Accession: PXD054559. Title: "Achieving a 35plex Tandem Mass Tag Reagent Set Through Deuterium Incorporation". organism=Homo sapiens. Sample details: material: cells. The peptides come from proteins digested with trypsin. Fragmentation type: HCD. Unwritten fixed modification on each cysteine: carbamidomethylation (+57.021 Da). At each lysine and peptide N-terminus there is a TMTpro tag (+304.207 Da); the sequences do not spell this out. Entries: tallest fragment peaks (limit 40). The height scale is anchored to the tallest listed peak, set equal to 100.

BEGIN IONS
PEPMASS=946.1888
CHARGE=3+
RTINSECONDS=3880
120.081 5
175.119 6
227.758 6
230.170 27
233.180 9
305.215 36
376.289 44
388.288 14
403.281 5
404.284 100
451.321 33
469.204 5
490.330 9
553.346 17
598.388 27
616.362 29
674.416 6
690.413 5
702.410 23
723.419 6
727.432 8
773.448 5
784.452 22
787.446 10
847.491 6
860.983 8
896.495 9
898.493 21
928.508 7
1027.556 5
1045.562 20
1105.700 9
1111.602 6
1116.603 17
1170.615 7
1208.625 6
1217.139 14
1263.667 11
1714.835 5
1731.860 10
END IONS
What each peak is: 451.321 (y1), 598.388 (y2), 727.432 (y3), 784.452 (y4), 898.493 (y5), 1045.562 (y6), 1116.603 (y7), 1263.667 (y8), 1731.860 (y12), 1217.139 (y16^2), 404.284 (b1), 616.362 (b3), 553.346 (b5^2), 723.419 (b8^2), 787.446 (b9^2), 860.983 (b10^2), 896.495 (b11^2), 1027.556 (y6-H2O), 1714.835 (y12-NH3), 1208.625 (y16-NH3^2), 376.289 (a1), 469.204 (internal PENQ), 490.330 (internal GK), 702.410 (internal PDGK), 773.448 (internal KPEN), 928.508 (internal PDGKPE), 120.081 (imm. F), 305.215 (cleaved tag)
Proposed peptide: VPDGKPENQFAFNGEFK
Match probability: 99%
PTMs: only the fixed ones | Formula: C112[13C]21H201N25[15N]6O36 | Calculated monoisotopic mass: 2835.5377 Da | Precursor mass error: +2.4 ppm | Explained intensity: 83% | Cleavages seen: 12 of 16 | Protein: Inorganic pyrophosphatase 2, mitochondrial (PPA2, Q9H2U2) | Position in protein: 243-259 | Protein's organism: Homo sapiens | Order taken from the database: P2-D3, G4-K5, P6-N8